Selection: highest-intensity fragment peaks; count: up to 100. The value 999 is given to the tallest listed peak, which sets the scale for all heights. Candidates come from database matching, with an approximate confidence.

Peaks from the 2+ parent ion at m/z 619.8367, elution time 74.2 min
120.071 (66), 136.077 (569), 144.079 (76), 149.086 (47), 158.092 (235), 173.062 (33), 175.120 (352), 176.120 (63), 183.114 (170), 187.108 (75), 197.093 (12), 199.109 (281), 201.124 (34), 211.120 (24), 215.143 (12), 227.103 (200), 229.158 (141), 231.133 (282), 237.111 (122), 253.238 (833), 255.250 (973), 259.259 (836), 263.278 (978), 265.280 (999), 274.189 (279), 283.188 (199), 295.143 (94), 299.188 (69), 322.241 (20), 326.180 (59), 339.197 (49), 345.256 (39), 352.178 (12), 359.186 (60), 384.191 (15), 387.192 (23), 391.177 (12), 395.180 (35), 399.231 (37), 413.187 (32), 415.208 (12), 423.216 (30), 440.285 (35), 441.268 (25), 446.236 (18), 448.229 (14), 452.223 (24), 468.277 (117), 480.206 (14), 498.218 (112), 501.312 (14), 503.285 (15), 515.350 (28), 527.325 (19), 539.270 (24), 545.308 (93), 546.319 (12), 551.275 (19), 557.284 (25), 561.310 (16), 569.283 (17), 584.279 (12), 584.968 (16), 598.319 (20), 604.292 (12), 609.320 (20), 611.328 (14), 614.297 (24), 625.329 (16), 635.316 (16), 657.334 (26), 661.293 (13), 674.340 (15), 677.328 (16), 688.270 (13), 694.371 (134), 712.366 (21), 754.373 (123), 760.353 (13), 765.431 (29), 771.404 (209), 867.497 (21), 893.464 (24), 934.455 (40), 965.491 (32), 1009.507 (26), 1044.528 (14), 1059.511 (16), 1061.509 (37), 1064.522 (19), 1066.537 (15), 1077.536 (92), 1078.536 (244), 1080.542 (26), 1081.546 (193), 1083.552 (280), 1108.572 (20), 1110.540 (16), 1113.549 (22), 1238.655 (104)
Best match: [+304.2071]-YPEVGDVR
Confidence: 99%
Chemical formula: C49[13C]7H88N12[15N]2O17 | Share of listed intensity explained: 20% | Backbone bonds with an ion: 6 of 7 | Organism: Cricetulus griseus | Precursor neutral mass: 1237.659 Da
Peak labels:
- 136.077: imm. Y
- 175.120: y1
- 274.189: y2
- 158.092: y1-NH3
- 771.404: y7
- 694.371: b3
- 754.373: y7-NH3
- 468.277: b1
- 545.308: y5
- 440.285: a1
- 965.491: b6
- 446.236: y4
- 674.340: y6
- 611.328: precursor-NH3^2

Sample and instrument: The origin of the sample is Cricetulus griseus. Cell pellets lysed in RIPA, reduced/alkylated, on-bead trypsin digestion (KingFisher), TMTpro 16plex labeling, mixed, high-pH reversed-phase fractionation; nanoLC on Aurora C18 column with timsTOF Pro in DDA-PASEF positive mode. Conditions of this sample: run type: fraction series; strain: CHO-K1 GS; material: cells; extract: tryptic peptides, high pH reversed-phase fraction; fraction: fraction 1. The proteins underwent trypsin digestion. Run on timsTOF Pro.